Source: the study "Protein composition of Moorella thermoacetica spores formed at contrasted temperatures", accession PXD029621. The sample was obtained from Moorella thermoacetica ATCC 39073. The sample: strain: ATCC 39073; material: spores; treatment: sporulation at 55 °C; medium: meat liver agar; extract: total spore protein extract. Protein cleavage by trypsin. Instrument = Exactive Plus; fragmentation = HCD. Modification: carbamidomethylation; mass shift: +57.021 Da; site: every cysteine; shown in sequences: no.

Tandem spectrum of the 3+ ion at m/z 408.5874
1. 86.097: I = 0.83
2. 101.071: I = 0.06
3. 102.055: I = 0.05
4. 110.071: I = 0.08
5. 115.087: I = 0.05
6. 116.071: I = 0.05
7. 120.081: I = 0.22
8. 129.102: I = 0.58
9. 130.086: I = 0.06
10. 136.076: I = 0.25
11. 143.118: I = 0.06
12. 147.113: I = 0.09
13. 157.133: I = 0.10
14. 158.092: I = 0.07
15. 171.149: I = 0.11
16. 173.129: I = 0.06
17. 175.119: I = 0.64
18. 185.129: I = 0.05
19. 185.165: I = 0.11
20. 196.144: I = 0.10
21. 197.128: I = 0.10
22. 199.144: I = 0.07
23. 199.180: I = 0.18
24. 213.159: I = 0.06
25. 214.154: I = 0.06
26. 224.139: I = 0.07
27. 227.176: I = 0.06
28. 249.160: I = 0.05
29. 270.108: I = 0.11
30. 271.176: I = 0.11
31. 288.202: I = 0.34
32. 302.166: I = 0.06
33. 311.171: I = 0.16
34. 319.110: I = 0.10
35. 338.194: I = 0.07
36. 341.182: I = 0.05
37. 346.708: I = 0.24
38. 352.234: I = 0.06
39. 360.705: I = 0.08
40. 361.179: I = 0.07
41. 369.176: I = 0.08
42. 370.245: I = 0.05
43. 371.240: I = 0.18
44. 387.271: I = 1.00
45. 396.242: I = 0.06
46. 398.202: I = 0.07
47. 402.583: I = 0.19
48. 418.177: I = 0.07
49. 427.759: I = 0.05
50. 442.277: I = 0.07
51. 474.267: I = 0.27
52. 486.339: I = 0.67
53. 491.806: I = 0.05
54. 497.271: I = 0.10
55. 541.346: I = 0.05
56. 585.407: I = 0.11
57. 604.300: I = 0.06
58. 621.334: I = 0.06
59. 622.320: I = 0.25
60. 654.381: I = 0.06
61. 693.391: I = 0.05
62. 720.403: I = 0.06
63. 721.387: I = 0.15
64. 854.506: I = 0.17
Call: QIKPGDVVVIR
P(correct): 0.99
Modifications: none; Molecular formula: C55H98N16O15; Theoretical neutral mass: 1222.7398 Da; Explained intensity: 61%; Backbone bonds with an ion: 7 of 10; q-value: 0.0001
What each peak is:
- imm L/I, 86.10
- a1, 101.07
- y1-17, 158.09
- internal VV-28, 171.15
- y1, 175.12
- internal VI-28, 185.17
- internal VV, 199.14
- internal VI, 213.16
- a2, 214.15
- b2-18, 224.14
- internal PGD, 270.11
- y2-17, 271.18
- y2, 288.20
- b6-18(2+), 311.17
- b3-18, 352.23
- b7-18(2+), 360.71
- internal PGDV, 369.18
- b3, 370.25
- y3, 387.27
- internal KPGD, 398.20
- precursor-18(3+), 402.58
- y8(2+), 427.76
- y4, 486.34
- y9(2+), 491.81
- y5, 585.41
- b6-18, 621.33
- b6-17, 622.32
- b7-18, 720.40
- b7-17, 721.39
- y8, 854.51